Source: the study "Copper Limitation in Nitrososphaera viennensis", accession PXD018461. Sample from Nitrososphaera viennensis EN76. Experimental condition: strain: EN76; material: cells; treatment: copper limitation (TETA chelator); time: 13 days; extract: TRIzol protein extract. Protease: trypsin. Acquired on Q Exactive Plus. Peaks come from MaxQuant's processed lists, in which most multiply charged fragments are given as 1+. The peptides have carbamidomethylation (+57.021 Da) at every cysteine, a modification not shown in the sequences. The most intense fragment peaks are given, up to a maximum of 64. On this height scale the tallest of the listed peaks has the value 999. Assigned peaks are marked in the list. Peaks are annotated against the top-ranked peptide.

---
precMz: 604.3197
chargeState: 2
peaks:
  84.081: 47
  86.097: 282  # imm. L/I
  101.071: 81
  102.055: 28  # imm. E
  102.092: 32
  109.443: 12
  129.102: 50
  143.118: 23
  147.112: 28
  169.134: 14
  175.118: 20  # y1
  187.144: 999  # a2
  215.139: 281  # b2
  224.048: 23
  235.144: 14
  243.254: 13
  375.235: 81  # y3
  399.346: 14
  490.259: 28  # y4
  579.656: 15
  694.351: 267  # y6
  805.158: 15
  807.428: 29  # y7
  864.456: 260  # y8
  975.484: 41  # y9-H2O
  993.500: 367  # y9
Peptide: TLEGLGFDLSR
Posterior probability: 0.99
Modifications: none
Theoretical neutral mass: 1206.6245 Da
Protein: Peptidase M3A/M3B catalytic domain-containing protein (NVIE_007480, A0A060HN31)
Protein positions: 234-244
Measured neutral mass: 1206.625 Da
Order taken from the database: T1-L2, G6-F7, L9-S10